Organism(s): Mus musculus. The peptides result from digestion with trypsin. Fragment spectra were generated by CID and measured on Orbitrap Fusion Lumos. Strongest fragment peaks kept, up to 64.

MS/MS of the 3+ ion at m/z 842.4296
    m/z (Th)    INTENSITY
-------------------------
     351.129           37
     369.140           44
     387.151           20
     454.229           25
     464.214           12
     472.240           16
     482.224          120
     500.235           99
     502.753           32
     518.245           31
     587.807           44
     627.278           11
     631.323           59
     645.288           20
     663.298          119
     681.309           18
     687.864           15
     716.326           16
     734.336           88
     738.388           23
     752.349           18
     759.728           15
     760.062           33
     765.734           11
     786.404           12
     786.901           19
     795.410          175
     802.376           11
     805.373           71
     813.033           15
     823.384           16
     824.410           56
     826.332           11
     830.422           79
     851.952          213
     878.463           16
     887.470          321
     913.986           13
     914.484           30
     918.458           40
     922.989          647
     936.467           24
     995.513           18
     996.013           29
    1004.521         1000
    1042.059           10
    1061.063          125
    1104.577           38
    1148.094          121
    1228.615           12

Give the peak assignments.
502.75: y8++, 587.81: y10++ +AV, 631.32: y11++ +S, 687.86: y12++ +L, 738.39: y13++ +T, 795.41: y14++ +N, 851.95: y15++ +L, 887.47: y16++ +A, 922.99: y17++ +A, 1061.06: y19++ +LY, 1104.58: y20++ +S, 1148.09: y21++ +S, 765.73: y21+++, 518.25: b5+, 681.31: b6+ +Y, 752.35: b7+ +A, 823.38: b8+ +A, 936.47: b9+ +L, 786.40: y14-H2O++, 786.90: y14-NH3++, 878.46: y16-H2O++, 913.99: y17-H2O++, 914.48: y17-NH3++, 995.51: y18-H2O++, 996.01: y18-NH3++, 387.15: b4-H2O+, 500.24: b5-H2O+, 663.30: b6-H2O+, 734.34: b7-H2O+, 805.37: b8-H2O+, 918.46: b9-H2O+

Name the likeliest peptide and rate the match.
ETSSLYAALNTLSAVREEVESQK
Chance of being right: 0.99
Alternative assignments: none